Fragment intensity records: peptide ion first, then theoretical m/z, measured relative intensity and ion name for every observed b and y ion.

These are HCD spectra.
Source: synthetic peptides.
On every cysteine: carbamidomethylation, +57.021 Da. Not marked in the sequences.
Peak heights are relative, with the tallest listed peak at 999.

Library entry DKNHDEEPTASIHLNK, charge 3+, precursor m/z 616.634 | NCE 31
147.113	180	y1
244.129	150	b2
256.153	100	y4 2+
261.156	440	y2
305.633	110	b5 2+
312.695	30	y5 2+
356.211	150	y6 2+
370.154	150	b6 2+
374.240	270	y3
391.730	130	y7 2+
434.675	529	b7 2+
442.253	50	y8 2+
483.202	519	b8 2+
490.780	899	y9 2+
495.231	180	b4
511.299	589	y4
533.725	310	b9 2+
569.244	170	b10 2+
610.258	280	b5
612.760	100	b11 2+
624.383	230	y5
677.336	20	y12 2+
711.415	699	y6
737.831	180	b13 2+
739.301	220	b6
745.865	120	y13 2+
782.452	869	y7
794.374	130	b14 2+
802.887	110	y14 2+
868.343	999	b7
883.500	559	y8
980.552	589	y9
1066.444	30	b9
1137.481	70	b10
1224.513	30	b11
1337.597	60	b12

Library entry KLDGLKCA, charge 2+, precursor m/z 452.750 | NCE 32
242.186	233	b2
250.086	999	y2
357.213	166	b3
378.181	500	y3
408.226	200	b7 2+
414.235	100	b4
491.265	67	y4
527.319	466	b5
548.286	266	y5
655.414	333	b6
663.313	632	y6
776.397	433	y7

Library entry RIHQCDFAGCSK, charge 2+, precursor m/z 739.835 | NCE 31
147.113	300	y1
234.145	699	y2
270.192	200	b2
394.175	300	y3
405.687	400	b6 2+
407.251	300	b3
451.197	599	y4
479.222	300	b7 2+
514.740	500	b8 2+
522.234	300	y5
535.310	300	b4
543.251	300	b9 2+
623.266	200	b10 2+
666.782	100	b11 2+
669.302	599	y6
695.341	100	b5
810.368	999	b6
944.360	200	y8
957.436	300	b7
1028.473	599	b8
1072.419	100	y9
1085.495	500	b9
1209.478	100	y10
1245.525	300	b10
1332.557	100	b11

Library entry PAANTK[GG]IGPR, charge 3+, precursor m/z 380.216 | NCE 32
169.097	160	b2
175.119	150	y1
221.642	10	y4 2+
240.134	140	b3
272.172	110	y2
329.193	929	y3
354.177	140	b4
393.235	20	y6 2+
442.277	999	y4
455.225	110	b5
684.415	40	y5
697.363	20	b6
785.463	40	y6

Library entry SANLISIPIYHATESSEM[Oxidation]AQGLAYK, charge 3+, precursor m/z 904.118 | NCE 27
147.113	20	y1
159.076	20	b2
273.119	290	b3
310.176	50	y2
381.213	50	y3
386.203	300	b4
499.287	100	b5
551.319	20	y5
586.320	10	b6
819.875	60	y15 2+
897.450	20	y8
901.407	80	y16 2+
1006.475	929	y18 2+
1063.017	150	y19 2+
1106.533	999	y20 2+
1113.525	20	y10
1163.075	569	y21 2+
1200.557	70	y11
1219.617	80	y22 2+
1329.599	20	y12
1430.647	40	y13
1501.684	50	y14
1638.743	30	y15

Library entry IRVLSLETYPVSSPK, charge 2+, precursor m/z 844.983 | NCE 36
147.113	250	y1
244.166	999	y2
270.192	50	b2
331.198	240	y3
369.261	20	b3
418.230	220	y4
456.779	50	b8 2+
482.345	40	b4
517.298	10	y5
538.311	10	b9 2+
569.377	30	b5
586.837	10	b10 2+
614.351	240	y6
777.414	40	y7
811.504	230	b7
878.462	30	y8
912.551	290	b8
1007.504	120	y9
1075.615	480	b9
1172.667	20	b10
1207.620	30	y11
1271.736	110	b11
1358.768	70	b12
1419.773	10	y13
1445.800	130	b13

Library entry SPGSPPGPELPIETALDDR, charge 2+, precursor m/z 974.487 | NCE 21
175.119	20	y1
290.146	40	y2
329.146	40	b4
426.198	30	b5
580.273	20	b7
690.342	10	y6
806.368	10	b9
810.417	999	y15 2+
819.384	10	y7
853.933	40	y16 2+
882.444	60	y17 2+
919.452	40	b10
930.971	20	y18 2+
1029.521	50	y9
1142.605	10	y10
1368.701	20	y12
1522.775	40	y14
1619.828	30	y15
1658.827	20	b17

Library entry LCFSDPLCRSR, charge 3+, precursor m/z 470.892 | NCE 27
175.119	10	y1
274.122	150	b2
394.713	809	y6 2+
452.227	20	y7 2+
495.743	170	y8 2+
569.277	999	y9 2+
649.292	509	y10 2+

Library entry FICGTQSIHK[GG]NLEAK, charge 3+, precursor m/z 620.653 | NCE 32
147.113	130	y1
218.150	300	y2
261.160	230	b2
347.193	60	y3
421.190	40	b3
460.277	60	y4
477.262	60	y7 2+
574.320	150	y5
577.320	70	y9 2+
641.349	50	y10 2+
691.873	90	y11 2+
720.384	360	y12 2+
800.399	999	y13 2+
816.457	150	y6
856.941	50	y14 2+
953.516	310	y7
1066.600	70	y8
1153.632	130	y9
1281.691	40	y10

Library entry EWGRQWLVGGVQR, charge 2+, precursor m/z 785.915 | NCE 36
175.119	679	y1
303.178	90	y2
316.129	30	b2
402.246	30	y3
459.267	100	y4
516.289	589	y5
529.252	220	b4
599.844	30	y10 2+
615.357	509	y6
628.355	100	y11 2+
657.310	80	b5
721.394	999	y12 2+
728.441	509	y7
843.390	130	b6
914.521	500	y8
956.474	190	b7
1042.579	440	y9
1055.542	210	b8
1112.564	80	b9
1169.585	190	b10
1268.653	120	b11
1396.712	120	b12

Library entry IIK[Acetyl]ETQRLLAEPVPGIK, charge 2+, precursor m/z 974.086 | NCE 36
147.113	130	y1
227.175	20	b2
260.197	120	y2
317.218	140	y3
397.281	60	b3
414.271	999	y4
512.811	60	b8 2+
526.324	20	b4
604.872	20	b10 2+
610.392	70	y6
810.472	10	y8
911.531	90	b7
1024.615	70	b8
1137.699	80	b9
1208.736	80	b10
1337.779	370	b11
1434.832	50	b12
1533.900	230	b13